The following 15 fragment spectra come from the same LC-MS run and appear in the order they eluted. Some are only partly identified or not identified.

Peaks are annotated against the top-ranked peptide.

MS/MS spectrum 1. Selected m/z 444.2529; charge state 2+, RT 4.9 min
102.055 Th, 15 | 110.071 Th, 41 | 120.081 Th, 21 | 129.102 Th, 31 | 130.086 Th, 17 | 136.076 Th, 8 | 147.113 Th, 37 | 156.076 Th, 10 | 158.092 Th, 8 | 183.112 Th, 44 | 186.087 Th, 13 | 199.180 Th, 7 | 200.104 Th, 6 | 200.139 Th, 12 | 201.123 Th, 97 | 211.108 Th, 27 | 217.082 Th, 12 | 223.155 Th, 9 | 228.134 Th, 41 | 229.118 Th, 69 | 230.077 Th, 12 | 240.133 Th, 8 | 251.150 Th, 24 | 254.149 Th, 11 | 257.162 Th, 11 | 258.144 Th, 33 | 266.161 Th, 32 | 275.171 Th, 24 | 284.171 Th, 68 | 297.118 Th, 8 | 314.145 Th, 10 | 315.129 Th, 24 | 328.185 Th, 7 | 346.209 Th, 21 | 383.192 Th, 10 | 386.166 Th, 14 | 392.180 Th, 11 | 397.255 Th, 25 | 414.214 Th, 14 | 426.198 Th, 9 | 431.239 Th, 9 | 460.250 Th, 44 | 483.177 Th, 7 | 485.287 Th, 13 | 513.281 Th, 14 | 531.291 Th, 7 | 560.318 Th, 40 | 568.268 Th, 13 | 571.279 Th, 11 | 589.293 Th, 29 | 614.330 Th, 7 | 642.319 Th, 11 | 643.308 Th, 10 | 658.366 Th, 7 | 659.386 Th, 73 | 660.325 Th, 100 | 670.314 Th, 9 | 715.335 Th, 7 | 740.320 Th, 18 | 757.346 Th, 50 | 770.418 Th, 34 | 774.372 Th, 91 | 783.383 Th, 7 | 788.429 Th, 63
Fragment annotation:
147.11,y1
284.17,y2
397.26,y3
560.32,y4
659.39,y5
788.43,y6
229.12,b2
328.19,b3
129.10,y1-H2O
130.09,y1-NH3
266.16,y2-H2O
770.42,y6-H2O
211.11,b2-H2O
201.12,a2
392.18,EVY internal
414.21,YLH internal
513.28,VYLH internal
102.06,imm. E
110.07,imm. H
136.08,imm. Y
Likeliest peptide: VEVYLHK [almost certain, 99%]

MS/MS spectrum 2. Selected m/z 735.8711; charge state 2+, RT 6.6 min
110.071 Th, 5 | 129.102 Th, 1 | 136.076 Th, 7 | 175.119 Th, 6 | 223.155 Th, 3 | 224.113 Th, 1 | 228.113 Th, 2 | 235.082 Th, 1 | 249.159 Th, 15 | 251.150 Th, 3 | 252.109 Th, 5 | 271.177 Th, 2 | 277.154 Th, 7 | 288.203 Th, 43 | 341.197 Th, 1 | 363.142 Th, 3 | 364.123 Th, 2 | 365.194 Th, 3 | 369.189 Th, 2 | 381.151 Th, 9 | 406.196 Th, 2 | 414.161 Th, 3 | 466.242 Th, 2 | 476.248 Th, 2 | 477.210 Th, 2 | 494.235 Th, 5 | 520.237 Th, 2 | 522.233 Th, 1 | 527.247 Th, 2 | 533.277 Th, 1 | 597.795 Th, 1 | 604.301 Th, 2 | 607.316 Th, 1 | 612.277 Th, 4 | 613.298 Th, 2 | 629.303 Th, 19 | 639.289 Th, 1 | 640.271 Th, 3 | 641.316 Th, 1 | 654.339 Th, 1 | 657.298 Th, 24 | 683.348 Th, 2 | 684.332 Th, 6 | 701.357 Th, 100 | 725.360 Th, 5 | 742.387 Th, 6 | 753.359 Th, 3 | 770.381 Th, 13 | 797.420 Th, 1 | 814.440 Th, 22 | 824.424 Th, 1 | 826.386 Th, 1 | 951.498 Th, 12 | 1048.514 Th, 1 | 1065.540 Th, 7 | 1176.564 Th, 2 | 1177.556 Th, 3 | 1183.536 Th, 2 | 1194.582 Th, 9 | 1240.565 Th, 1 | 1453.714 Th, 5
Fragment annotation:
175.12,y1
288.20,y2
604.30,y5
701.36,y6
814.44,y7
951.50,y8
476.25,y8++
1065.54,y9
533.28,y9++
1194.58,y10
597.80,y10++
654.34,y11++
277.15,b2
406.20,b3
520.24,b4
657.30,b5
770.38,b6
1183.54,b10
271.18,y2-NH3
683.35,y6-H2O
684.33,y6-NH3
797.42,y7-NH3
1048.51,y9-NH3
1176.56,y10-H2O
1177.56,y10-NH3
639.29,b5-H2O
640.27,b5-NH3
753.36,b6-NH3
249.16,a2
629.30,a5
742.39,a6
223.16,HI-CO internal
224.11,NH-CO internal
251.15,HI internal
252.11,NH internal
363.14,ENH-H2O internal
365.19,NHI internal
381.15,ENH internal
414.16,PSND internal
494.24,IENH internal
527.25,PSNDL internal
110.07,imm. H
136.08,imm. Y
Likeliest peptide: YIENHIPSNDLR [almost certain, 99%]

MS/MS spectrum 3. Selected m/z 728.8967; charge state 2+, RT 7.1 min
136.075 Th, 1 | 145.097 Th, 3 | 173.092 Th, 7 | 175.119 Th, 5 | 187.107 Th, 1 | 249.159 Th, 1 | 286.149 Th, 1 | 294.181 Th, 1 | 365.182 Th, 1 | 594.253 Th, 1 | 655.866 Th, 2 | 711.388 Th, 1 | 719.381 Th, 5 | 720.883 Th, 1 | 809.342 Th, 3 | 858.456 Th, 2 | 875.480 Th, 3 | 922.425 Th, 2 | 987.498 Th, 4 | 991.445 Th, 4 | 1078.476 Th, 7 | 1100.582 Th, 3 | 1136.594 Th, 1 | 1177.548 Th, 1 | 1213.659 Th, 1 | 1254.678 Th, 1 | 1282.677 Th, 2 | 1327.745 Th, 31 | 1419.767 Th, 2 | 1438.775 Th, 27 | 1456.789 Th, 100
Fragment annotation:
175.12,y1
719.38,y6
875.48,y7
1327.75,y11
1282.68,b11
286.15,y2-NH3
858.46,y7-NH3
987.50,y8-NH3
1100.58,y9-NH3
1213.66,y10-NH3
655.87,y11-NH3++
1254.68,a11
1456.79,precursor
136.08,imm. Y
Likeliest peptide: EPILERPYGVQR [highly likely, 90%]

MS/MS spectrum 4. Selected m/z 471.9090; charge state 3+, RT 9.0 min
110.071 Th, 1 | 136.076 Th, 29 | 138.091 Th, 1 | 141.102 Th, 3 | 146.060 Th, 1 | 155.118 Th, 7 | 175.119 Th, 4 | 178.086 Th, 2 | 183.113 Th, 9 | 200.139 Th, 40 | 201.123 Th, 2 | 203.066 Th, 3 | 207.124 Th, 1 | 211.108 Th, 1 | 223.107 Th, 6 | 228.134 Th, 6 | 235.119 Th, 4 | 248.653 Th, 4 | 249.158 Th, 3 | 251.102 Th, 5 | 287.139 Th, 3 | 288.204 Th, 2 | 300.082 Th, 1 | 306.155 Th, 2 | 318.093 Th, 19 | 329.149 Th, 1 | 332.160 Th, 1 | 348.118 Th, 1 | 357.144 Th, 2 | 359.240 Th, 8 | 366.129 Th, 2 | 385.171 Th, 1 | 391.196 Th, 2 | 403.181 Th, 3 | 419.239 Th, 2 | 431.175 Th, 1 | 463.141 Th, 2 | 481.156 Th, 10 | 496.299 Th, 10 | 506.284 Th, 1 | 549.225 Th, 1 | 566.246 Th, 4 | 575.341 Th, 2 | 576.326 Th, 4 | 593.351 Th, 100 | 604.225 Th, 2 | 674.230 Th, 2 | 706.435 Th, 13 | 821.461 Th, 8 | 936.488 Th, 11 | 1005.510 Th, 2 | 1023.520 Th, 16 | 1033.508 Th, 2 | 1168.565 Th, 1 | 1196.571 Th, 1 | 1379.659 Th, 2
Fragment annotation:
175.12,y1
288.20,y2
359.24,y3
496.30,y4
248.65,y4++
593.35,y5
706.44,y6
821.46,y7
936.49,y8
1023.52,y9
228.13,b2
391.20,b3
576.33,y5-NH3
1005.51,y9-H2O
1168.57,y10-H2O
211.11,b2-NH3
200.14,a2
203.07,SD internal
207.12,PH-CO internal
223.11,YS-CO internal
235.12,PH internal
251.10,YS internal
300.08,SDD-H2O internal
306.16,PHA internal
318.09,SDD internal
348.12,YSD-H2O internal
366.13,YSD internal
419.24,IPHA internal
431.18,SDDI internal
481.16,YSDD internal
110.07,imm. H
136.08,imm. Y
Likeliest peptide: NLYSDDIPHALR [almost certain, 99%]

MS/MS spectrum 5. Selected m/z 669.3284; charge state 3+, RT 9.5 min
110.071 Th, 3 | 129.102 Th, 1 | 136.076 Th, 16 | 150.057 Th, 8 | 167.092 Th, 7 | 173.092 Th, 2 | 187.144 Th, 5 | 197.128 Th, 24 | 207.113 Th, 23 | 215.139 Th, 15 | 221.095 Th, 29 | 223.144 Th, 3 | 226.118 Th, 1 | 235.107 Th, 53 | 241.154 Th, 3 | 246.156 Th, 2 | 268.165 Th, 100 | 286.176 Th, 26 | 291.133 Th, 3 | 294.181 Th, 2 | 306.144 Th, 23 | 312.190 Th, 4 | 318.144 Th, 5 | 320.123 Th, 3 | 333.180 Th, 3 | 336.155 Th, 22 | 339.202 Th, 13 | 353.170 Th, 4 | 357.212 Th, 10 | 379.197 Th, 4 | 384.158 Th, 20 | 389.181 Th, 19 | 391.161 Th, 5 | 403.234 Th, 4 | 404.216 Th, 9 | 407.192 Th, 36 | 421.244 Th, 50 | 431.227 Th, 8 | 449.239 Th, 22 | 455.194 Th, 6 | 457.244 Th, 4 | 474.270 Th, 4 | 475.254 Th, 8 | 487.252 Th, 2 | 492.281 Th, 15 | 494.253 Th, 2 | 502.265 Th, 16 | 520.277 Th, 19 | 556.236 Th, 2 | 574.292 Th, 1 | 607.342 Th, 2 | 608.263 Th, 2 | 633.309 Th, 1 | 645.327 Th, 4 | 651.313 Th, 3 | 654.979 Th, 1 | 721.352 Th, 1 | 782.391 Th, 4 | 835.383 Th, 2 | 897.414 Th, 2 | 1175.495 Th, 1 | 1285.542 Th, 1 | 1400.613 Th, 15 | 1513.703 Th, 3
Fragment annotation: -
Likeliest peptide: unidentified

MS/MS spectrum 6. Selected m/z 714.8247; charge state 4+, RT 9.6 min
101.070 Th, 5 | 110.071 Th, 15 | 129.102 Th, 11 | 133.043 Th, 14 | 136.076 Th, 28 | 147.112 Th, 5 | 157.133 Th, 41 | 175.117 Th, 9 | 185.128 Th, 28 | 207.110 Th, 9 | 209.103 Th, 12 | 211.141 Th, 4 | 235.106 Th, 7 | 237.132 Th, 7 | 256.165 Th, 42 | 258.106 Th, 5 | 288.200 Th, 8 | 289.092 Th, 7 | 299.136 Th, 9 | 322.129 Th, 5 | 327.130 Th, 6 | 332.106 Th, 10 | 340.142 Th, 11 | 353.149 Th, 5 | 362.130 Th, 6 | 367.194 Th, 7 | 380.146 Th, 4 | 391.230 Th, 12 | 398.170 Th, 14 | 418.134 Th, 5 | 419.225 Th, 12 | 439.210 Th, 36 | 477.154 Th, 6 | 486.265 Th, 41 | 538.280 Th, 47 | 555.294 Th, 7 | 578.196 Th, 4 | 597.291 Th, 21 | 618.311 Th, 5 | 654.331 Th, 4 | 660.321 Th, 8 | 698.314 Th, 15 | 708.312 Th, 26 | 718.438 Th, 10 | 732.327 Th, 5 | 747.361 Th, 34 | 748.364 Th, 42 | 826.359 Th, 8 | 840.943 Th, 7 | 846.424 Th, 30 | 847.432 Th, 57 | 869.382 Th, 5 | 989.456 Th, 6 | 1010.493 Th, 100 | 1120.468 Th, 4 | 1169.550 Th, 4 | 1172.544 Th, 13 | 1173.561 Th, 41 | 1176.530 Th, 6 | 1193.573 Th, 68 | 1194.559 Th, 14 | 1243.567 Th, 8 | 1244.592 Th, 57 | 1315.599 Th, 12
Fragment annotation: -
Likeliest peptide: unassigned

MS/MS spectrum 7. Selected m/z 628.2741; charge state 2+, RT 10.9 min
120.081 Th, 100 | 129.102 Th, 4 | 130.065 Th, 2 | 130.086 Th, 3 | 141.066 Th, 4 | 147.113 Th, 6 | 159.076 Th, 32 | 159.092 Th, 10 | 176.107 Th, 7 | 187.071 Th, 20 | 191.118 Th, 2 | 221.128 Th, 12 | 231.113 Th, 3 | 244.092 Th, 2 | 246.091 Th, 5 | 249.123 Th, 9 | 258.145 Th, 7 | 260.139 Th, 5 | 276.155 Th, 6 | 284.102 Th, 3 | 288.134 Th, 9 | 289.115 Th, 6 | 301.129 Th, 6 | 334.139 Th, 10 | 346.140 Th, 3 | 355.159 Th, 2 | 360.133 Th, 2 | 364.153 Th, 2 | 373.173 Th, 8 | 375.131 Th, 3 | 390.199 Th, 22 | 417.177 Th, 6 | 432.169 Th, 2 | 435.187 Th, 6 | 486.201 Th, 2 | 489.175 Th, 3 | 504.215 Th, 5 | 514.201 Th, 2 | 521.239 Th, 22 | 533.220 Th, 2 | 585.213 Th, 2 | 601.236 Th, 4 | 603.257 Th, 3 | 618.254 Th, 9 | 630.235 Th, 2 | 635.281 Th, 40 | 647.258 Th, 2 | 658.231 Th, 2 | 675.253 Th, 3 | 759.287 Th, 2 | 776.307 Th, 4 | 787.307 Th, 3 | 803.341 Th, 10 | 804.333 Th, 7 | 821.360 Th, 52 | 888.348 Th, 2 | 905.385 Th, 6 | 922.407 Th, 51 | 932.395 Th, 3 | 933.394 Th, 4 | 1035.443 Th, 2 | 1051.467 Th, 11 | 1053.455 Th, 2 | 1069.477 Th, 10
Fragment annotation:
147.11,y1
276.16,y2
390.20,y3
521.24,y4
635.28,y5
821.36,y6
922.41,y7
1069.48,y8
187.07,b2
334.14,b3
435.19,b4
129.10,y1-H2O
130.09,y1-NH3
258.15,y2-H2O
373.17,y3-NH3
504.22,y4-NH3
618.25,y5-NH3
804.33,y6-NH3
905.39,y7-NH3
1051.47,y8-H2O
417.18,b4-H2O
603.26,b5-H2O
159.08,a2
221.13,FT-CO internal
231.11,FT-H2O internal
244.09,NE internal
246.09,NM internal
249.12,FT internal
260.14,TW-CO internal
288.13,TW internal
301.13,WN internal
360.13,NMN internal
375.13,MNE internal
432.17,WNM internal
489.18,NMNE internal
533.22,TWNM internal
120.08,imm. F
159.09,imm. W
Likeliest peptide: DAFTWNMNEK [almost certain, 99%]

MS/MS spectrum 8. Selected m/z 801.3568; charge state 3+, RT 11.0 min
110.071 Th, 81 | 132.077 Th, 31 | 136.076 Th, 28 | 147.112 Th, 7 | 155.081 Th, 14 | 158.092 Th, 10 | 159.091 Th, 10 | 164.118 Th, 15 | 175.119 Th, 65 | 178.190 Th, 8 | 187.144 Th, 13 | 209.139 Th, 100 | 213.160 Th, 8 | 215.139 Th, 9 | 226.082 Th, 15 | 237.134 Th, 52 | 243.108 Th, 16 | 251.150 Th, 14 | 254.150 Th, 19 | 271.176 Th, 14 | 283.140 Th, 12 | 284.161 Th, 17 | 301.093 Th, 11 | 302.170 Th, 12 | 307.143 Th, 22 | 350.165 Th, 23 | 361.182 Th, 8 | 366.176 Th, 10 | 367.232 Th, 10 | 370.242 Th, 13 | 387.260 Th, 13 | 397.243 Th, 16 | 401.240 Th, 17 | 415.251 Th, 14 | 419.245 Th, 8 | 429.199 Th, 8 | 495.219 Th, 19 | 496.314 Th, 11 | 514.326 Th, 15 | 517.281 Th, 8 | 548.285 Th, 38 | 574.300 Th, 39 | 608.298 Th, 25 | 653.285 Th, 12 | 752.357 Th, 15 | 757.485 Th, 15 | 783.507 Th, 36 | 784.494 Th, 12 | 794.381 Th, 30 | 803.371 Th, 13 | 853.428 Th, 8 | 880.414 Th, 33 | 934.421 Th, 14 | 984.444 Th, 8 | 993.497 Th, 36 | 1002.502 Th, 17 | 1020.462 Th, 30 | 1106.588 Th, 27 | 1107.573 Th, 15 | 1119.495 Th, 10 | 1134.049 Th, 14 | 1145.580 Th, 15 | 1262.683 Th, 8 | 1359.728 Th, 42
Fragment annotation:
147.11,y1
307.14,y2
517.28,y4
574.30,y5
803.37,y7
1119.50,y10
251.15,b2
366.18,b3
495.22,b4
608.30,b5
794.38,b6
283.14,PGQ internal
110.07,imm. H
136.08,imm. Y
159.09,imm. W
Likeliest peptide: LHDELWYNDPGQMNDGPLC[Carbamidomethyl]K [almost certain, 99%]

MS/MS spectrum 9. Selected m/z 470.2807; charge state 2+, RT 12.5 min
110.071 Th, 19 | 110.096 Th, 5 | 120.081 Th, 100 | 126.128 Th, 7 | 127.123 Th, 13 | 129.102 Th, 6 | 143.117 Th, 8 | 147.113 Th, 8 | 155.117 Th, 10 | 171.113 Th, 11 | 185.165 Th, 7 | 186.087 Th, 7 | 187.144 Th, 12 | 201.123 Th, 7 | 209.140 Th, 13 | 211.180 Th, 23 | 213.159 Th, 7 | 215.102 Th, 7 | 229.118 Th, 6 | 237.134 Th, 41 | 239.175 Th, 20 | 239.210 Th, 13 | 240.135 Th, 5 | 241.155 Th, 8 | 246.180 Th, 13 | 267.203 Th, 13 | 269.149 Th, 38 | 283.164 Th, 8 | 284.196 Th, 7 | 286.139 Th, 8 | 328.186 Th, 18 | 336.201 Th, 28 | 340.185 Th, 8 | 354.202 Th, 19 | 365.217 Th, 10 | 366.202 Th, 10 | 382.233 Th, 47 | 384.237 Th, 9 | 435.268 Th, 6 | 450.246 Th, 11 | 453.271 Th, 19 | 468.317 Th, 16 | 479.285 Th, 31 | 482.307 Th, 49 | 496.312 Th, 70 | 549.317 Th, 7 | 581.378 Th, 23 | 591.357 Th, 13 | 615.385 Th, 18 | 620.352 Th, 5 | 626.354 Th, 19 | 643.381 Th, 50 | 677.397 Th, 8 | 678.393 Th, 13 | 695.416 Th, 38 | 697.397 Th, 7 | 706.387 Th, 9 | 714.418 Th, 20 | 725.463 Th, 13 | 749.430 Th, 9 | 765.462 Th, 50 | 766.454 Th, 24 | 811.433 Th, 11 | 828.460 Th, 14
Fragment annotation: -
Likeliest peptide: unknown

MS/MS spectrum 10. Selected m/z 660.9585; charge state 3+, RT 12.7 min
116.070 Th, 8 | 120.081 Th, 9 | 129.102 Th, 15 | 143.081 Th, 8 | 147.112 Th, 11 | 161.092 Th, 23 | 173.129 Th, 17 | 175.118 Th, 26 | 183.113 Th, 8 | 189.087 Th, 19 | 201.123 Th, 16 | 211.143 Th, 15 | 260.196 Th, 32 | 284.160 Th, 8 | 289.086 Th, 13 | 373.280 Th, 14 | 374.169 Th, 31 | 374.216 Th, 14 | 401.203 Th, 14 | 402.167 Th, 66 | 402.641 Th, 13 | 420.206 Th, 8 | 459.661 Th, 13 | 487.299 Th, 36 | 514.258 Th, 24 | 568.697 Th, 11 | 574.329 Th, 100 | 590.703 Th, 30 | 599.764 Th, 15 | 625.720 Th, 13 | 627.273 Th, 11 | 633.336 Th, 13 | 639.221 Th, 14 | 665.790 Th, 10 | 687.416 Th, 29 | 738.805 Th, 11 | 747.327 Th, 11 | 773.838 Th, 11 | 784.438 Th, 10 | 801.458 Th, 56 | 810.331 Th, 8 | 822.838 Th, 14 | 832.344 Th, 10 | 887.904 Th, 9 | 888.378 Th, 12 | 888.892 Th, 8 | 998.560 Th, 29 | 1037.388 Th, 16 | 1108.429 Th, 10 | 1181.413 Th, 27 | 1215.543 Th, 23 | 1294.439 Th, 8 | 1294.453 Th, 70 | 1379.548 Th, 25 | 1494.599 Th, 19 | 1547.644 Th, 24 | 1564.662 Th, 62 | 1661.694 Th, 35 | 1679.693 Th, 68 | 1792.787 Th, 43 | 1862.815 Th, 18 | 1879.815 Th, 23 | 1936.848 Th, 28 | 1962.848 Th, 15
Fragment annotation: -
Likeliest peptide: none found

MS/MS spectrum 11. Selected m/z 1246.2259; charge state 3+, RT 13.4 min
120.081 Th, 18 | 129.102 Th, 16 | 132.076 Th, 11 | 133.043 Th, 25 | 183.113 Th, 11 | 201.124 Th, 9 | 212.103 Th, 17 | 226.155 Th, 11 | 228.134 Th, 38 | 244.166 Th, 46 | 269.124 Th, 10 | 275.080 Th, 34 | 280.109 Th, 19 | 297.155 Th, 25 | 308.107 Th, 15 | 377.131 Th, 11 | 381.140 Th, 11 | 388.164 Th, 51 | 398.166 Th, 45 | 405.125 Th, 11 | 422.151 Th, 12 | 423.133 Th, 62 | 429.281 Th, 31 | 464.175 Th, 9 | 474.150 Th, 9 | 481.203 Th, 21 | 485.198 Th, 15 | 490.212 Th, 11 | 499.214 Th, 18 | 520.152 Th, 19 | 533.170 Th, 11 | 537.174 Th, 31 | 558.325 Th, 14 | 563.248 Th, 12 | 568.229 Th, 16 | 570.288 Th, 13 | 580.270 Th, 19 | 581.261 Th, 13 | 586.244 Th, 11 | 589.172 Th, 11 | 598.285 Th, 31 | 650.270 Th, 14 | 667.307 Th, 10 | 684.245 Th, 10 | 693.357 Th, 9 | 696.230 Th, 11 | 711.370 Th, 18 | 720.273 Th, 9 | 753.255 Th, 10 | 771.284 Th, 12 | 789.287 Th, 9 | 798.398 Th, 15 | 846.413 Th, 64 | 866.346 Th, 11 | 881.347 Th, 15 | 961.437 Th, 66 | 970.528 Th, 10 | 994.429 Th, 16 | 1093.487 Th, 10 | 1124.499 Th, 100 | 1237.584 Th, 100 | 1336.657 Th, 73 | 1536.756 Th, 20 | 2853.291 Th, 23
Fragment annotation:
244.17,y2
429.28,y4
558.33,y5
846.41,y7
961.44,y8
1124.50,y9
1237.58,y10
1336.66,y11
1536.76,y13
2853.29,y26
228.13,b2
388.16,b3
129.10,y1-H2O
226.16,y2-H2O
866.35,b7-H2O
183.11,TV-H2O internal
201.12,TV internal
212.10,PN internal
269.12,PNG internal
275.08,NC[Carbamidomethyl] internal
280.11,C[Carbamidomethyl]F-CO internal
308.11,C[Carbamidomethyl]F internal
377.13,SSSD internal
398.17,PNGE internal
405.13,SSDD internal
422.15,NC[Carbamidomethyl]F internal
423.13,C[Carbamidomethyl]FD internal
499.21,PNGET internal
537.17,NC[Carbamidomethyl]FD internal
598.29,PNGETV internal
120.08,imm. F
133.04,imm. C(cam)
Likeliest peptide: INC[Carbamidomethyl]FDFSPNGETVISSSDDDSIVLYDC[Carbamidomethyl]QEGKPK [highly likely, 90%]

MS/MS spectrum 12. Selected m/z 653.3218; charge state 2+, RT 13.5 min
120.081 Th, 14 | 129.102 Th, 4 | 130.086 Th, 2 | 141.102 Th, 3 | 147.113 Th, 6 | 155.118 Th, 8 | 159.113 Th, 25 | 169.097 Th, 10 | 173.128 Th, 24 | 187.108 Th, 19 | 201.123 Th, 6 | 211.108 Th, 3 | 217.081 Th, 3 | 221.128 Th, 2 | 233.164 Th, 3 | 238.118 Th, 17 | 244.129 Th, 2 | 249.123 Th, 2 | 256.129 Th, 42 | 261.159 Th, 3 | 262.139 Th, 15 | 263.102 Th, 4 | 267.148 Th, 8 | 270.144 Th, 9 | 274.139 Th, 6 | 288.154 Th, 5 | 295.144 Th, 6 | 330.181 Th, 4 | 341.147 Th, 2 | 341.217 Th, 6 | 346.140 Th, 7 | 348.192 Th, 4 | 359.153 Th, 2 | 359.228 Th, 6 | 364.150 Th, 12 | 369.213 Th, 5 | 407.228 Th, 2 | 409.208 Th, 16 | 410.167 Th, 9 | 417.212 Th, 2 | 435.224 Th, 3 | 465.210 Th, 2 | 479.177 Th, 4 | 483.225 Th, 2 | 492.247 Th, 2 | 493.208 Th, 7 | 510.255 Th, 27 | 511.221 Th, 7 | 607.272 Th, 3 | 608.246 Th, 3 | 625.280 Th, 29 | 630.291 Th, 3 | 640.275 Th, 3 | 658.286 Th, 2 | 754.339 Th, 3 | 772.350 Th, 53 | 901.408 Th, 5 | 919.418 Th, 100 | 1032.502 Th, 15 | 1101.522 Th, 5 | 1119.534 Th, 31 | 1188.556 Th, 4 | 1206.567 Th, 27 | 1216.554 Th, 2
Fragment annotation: -
Likeliest peptide: no confident match

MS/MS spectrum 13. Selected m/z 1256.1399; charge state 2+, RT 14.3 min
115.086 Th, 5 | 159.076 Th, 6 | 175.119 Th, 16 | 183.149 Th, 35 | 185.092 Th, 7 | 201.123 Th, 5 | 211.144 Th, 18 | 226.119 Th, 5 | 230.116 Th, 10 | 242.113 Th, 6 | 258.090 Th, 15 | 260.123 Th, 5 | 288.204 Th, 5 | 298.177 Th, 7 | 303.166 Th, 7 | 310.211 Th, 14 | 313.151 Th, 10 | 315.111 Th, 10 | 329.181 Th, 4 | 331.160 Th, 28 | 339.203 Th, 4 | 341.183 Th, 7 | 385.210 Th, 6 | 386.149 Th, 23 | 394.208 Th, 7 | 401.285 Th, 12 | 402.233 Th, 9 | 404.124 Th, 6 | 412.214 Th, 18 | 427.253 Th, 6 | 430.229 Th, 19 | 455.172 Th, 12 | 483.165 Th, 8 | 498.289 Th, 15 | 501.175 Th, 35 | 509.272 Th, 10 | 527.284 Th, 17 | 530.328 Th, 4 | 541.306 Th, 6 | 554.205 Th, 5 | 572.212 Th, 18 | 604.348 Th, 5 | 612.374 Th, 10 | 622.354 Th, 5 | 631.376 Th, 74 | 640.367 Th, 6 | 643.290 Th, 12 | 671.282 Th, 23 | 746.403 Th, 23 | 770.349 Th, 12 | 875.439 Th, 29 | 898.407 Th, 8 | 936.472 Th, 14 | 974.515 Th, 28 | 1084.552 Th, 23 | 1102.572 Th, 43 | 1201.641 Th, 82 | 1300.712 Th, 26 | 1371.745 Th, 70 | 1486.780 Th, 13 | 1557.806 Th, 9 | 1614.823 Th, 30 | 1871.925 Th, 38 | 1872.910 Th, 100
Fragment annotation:
175.12,y1
288.20,y2
401.29,y3
530.33,y4
631.38,y5
746.40,y6
875.44,y7
974.52,y8
1102.57,y9
1201.64,y10
1300.71,y11
1371.75,y12
1486.78,y13
1557.81,y14
1614.82,y15
1871.93,y17
936.47,y17++
201.12,b2
430.23,b5
527.28,b6
640.37,b7
1084.55,y9-H2O
341.18,b4-H2O
412.21,b5-H2O
509.27,b6-H2O
622.35,b7-H2O
402.23,a5
612.37,a7
159.08,TG internal
183.15,PI-CO internal
211.14,PI internal
226.12,GAP internal
242.11,TTG-H2O internal
258.09,PC[Carbamidomethyl] internal
260.12,TTG internal
315.11,PC[Carbamidomethyl]G internal
331.16,TTGA internal
339.20,GAPI internal
385.21,DAVV internal
386.15,PC[Carbamidomethyl]GA internal
404.12,C[Carbamidomethyl]GAD internal
501.18,PC[Carbamidomethyl]GAD internal
572.21,PC[Carbamidomethyl]GADA internal
Likeliest peptide: VTTGAPIPC[Carbamidomethyl]GADAVVQVEDTELIR [almost certain, 99%]

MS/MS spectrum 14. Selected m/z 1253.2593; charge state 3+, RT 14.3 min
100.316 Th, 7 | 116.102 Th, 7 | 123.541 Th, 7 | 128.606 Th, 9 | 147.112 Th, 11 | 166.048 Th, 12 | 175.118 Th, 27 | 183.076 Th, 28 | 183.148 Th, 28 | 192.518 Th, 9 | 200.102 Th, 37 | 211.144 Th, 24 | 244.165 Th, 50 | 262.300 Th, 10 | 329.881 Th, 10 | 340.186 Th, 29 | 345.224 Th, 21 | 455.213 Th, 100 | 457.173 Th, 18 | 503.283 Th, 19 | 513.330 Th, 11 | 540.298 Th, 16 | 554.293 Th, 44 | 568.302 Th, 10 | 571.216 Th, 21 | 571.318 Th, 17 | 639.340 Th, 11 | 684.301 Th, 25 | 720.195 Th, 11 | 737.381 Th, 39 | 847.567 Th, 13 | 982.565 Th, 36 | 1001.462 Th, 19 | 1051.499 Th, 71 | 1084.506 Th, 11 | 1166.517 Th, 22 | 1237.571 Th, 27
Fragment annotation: -
Likeliest peptide: unidentified

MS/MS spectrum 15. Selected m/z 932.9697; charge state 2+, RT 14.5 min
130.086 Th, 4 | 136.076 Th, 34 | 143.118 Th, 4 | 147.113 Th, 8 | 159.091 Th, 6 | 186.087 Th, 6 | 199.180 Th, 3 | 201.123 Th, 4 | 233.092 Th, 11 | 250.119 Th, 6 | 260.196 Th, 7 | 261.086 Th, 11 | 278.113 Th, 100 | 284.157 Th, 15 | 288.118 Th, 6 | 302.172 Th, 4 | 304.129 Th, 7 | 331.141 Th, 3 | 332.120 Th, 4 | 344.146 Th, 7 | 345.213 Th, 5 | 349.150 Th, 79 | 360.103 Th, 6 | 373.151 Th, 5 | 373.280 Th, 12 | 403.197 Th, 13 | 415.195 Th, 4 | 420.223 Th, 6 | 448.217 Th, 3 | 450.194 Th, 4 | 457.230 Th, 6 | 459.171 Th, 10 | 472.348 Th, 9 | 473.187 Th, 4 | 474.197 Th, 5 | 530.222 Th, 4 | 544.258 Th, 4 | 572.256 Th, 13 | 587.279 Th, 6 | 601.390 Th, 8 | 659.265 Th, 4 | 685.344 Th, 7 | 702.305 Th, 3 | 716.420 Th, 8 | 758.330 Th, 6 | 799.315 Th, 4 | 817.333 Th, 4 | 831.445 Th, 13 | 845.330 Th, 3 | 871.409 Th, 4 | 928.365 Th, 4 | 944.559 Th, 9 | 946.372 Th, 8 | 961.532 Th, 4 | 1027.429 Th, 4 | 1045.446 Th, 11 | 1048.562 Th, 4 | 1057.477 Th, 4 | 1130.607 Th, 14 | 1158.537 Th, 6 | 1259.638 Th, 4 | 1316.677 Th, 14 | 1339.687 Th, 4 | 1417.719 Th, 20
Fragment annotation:
147.11,y1
260.20,y2
373.28,y3
472.35,y4
601.39,y5
716.42,y6
831.45,y7
1130.61,y9
1259.64,y10
1316.68,y11
1417.72,y12
278.11,b2
349.15,b3
448.22,b4
130.09,y1-NH3
261.09,b2-NH3
331.14,b3-H2O
332.12,b3-NH3
250.12,a2
420.22,a4
186.09,NA internal
201.12,VT internal
288.12,TGE internal
344.15,LDD internal
360.10,DDE internal
373.15,GEW internal
415.20,WLD internal
457.23,DEVL internal
459.17,DDEV internal
473.19,LDDE internal
474.20,TGEW internal
530.22,WLDD internal
136.08,imm. Y
159.09,imm. W
Likeliest peptide: YNAVTGEWLDDEVLIK [almost certain, 99%]

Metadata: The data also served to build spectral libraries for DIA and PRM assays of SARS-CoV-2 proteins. The proteins had been digested by trypsin. Run on Orbitrap Fusion Lumos.